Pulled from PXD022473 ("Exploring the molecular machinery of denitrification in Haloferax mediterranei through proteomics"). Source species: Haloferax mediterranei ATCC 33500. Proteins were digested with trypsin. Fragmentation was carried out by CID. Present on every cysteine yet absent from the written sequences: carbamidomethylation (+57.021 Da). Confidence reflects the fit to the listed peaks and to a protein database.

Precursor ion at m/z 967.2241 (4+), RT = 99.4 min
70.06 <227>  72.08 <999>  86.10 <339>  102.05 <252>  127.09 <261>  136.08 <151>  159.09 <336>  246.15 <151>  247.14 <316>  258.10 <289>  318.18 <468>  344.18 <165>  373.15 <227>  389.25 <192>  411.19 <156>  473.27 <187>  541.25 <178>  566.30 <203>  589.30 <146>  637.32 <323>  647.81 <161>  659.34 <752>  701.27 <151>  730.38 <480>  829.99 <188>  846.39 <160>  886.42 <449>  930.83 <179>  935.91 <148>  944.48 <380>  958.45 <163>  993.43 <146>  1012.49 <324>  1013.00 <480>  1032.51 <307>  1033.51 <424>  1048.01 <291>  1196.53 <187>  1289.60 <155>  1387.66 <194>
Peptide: VFAVGDCALVEQGPDNVAPPTAQAAWDAADVAGENIAR, probable, 90%
Chemical formula: C167H257N47O57S
Intensity explained: 60%
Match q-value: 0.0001
Source protein: NAD(P)/FAD-dependent oxidoreductase (ndh, I3R533)
Peak assignments:
70.06 <227>(imm(P))  72.08 <999>(imm(V))  86.10 <339>(imm(L/I))  102.05 <252>(imm(E))  127.09 <261>(?)  136.08 <151>(?)  159.09 <336>(imm(W))  246.15 <151>(y2)  247.14 <316>(b2)  258.10 <289>(?)  318.18 <468>(b3)  344.18 <165>(?)  373.15 <227>(int. AWD)  389.25 <192>(?)  411.19 <156>(?)  473.27 <187>(?)  541.25 <178>(?)  566.30 <203>(?)  589.30 <146>(b6)  637.32 <323>(?)  647.81 <161>(?)  659.34 <752>(y6)  701.27 <151>(?)  730.38 <480>(y7)  829.99 <188>(?)  846.39 <160>(?)  886.42 <449>(?)  930.83 <179>(?)  935.91 <148>(?)  944.48 <380>(y9)  958.45 <163>(?)  993.43 <146>(?)  1012.49 <324>(y20++)  1013.00 <480>(y20++ isotope)  1032.51 <307>(b10)  1033.51 <424>(?)  1048.01 <291>(y21++)  1196.53 <187>(?)  1289.60 <155>(b12)  1387.66 <194>(y13)